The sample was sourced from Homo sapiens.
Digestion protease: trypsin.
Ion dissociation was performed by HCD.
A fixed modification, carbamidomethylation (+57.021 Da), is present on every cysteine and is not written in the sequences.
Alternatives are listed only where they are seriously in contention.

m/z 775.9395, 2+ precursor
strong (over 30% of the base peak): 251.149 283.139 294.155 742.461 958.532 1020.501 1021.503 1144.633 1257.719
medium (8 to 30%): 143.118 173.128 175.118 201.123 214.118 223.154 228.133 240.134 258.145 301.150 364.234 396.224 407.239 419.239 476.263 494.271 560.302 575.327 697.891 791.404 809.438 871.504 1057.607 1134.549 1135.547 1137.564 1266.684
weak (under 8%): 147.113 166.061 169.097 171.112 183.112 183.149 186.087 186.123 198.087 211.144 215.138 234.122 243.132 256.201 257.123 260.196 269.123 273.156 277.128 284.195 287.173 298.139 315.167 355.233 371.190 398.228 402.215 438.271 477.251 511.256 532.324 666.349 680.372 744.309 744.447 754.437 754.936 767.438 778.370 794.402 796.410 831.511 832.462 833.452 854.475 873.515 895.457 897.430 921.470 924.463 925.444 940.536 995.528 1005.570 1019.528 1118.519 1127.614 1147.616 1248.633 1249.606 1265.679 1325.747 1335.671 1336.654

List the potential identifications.
[+43.0058]-IHISVSEPIIPFR (confident)

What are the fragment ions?
  175.118 y(1)
  419.239 y(3)
  532.324 y(4)
  742.461 y(6)
  871.504 y(7)
  958.532 y(8)
  1057.607 y(9)
  1144.633 y(10)
  1257.719 y(11)
  697.891 y(12)++
  294.155 b(2)
  407.239 b(3)
  494.271 b(4)
  680.372 b(6)
  402.215 y(3)-NH3
  854.475 y(7)-NH3
  1127.614 y(10)-NH3
  476.263 b(4)-H2O
  575.327 b(5)-H2O
  791.404 b(7)-H2O
  173.128 int(IS-CO)
  183.112 int(IS-H2O)
  183.149 int(PI-CO)
  201.123 int(IS)
  211.144 int(PI)
  223.154 int(HI-CO)
  251.149 int(HI)

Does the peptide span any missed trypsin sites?
No missed cleavages.

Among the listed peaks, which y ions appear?
y1, y3, y4, y6, y7, y8, y9, y10, y11 and y12.

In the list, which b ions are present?
b2, b3, b4 and b6.

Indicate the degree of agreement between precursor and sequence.
The calculated m/z comes out at 775.9381, for an error of +1.8 ppm.